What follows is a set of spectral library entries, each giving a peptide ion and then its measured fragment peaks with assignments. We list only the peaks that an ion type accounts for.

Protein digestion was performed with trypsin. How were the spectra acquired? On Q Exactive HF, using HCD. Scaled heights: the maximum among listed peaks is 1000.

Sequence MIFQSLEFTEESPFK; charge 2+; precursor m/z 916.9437
{101.071, 20} immonium Q
{104.053, 42} immonium M
{120.081, 384} immonium F
{129.103, 26} y1-H2O
{147.112, 76} y1
{217.137, 1000} a2
{245.132, 749} b2
{261.159, 26} IF internal
{276.135, 429} FQ internal
{276.169, 35} y2-H2O
{332.162, 18} SPF internal
{345.155, 105} FQS-H2O internal
{363.166, 120} FQS internal
{389.219, 45} IFQ internal
{391.234, 308} y3
{392.199, 118} b3
{476.253, 23} IFQS internal
{478.266, 284} y4
{492.263, 21} a4
{520.259, 42} b4
{589.276, 34} b5-H2O
{605.288, 19} y10-NH3²⁺
{607.293, 148} b5
{703.354, 25} b6-NH3
{712.841, 21} y12-NH3²⁺
{718.348, 25} y6-H2O
{736.345, 121} y6
{837.401, 199} y7
{984.464, 359} y8
{1095.494, 35} y9-H2O
{1113.508, 490} y9
{1226.591, 303} b10
{1295.615, 74} y11-H2O
{1313.622, 592} y11
{1423.689, 21} y12-H2O
{1441.684, 159} y12
{1588.752, 193} y13
Confidence in the match: confident

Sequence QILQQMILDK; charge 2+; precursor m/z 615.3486
{101.071, 144} a1
{129.102, 152} y1-H2O
{130.086, 136} y1-NH3
{147.113, 304} y1
{214.155, 1000} a2
{224.139, 190} b2-H2O
{225.123, 70} b2-NH3
{242.150, 548} b2
{244.129, 59} y2-H2O
{262.140, 577} y2
{337.222, 56} b3-H2O
{338.206, 197} b3-NH3
{342.202, 37} ILD internal
{355.233, 167} b3
{370.206, 120} LQQ internal
{373.190, 30} QMI internal
{375.223, 535} y3
{388.168, 32} QQM internal
{429.231, 112} y7-H2O²⁺
{429.726, 39} y7-NH3²⁺
{465.282, 57} b4-H2O
{466.269, 36} b4-NH3
{473.245, 31} MILD internal
{486.272, 30} QMIL internal
{488.308, 233} y4
{501.248, 111} LQQM internal
{593.342, 60} b5-H2O
{594.325, 165} b5-NH3
{606.343, 743} precursor-H2O²⁺
{619.349, 340} y5
{724.377, 121} b6-H2O
{725.367, 110} b6-NH3
{730.380, 166} y6-NH3
{747.409, 442} y6
{837.463, 140} b7-H2O
{858.443, 286} y7-NH3
{875.465, 341} y7
{988.545, 705} y8
{1101.640, 33} y9
Confidence in the match: confident

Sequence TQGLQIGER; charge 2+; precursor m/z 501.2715
{101.071, 35} immonium Q
{175.119, 135} y1
{186.088, 23} QG internal
{212.103, 38} b2-H2O
{213.086, 24} b2-NH3
{230.113, 297} b2
{242.149, 25} LQ internal
{269.122, 23} b3-H2O
{287.135, 153} b3
{299.171, 36} QGL internal
{361.183, 208} y3
{372.225, 121} a4
{400.219, 20} b4
{441.742, 76} y8-H2O²⁺
{474.270, 158} y4
{492.269, 82} precursor-H2O²⁺
{585.301, 37} y5-NH3
{602.330, 172} y5
{715.402, 75} y6
{772.430, 1000} y7
{883.462, 33} y8-NH3
Confidence in the match: confident

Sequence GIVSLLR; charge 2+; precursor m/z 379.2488
{143.118, 1000} a2
{171.113, 222} b2
{175.118, 147} y1
{270.181, 43} b3
{271.173, 42} y2-NH3
{288.201, 37} y2
{401.286, 132} y3
{488.319, 793} y4
{587.387, 870} y5
Confidence in the match: confident

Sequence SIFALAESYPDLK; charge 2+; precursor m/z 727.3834
{120.081, 834} immonium F
{136.076, 125} immonium Y
{173.129, 896} a2
{201.123, 521} b2
{219.113, 245} FA internal
{260.195, 195} y2
{332.197, 137} IFA internal
{348.192, 476} b3
{419.230, 420} b4
{472.277, 878} y4
{514.304, 123} b5-H2O
{851.419, 479} y7
{922.454, 1000} y8
{1035.537, 412} y9
{1106.575, 143} y10
Confidence in the match: confident

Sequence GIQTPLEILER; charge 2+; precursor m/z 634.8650
{101.071, 467} immonium Q
{143.118, 535} a2
{171.112, 384} b2
{175.119, 299} y1
{212.103, 117} QT-H2O internal
{230.113, 152} QT internal
{299.173, 257} b3
{400.213, 81} b4
{530.333, 98} y4
{540.806, 110} y9-H2O²⁺
{869.513, 1000} y7
{970.560, 393} y8
Confidence in the match: confident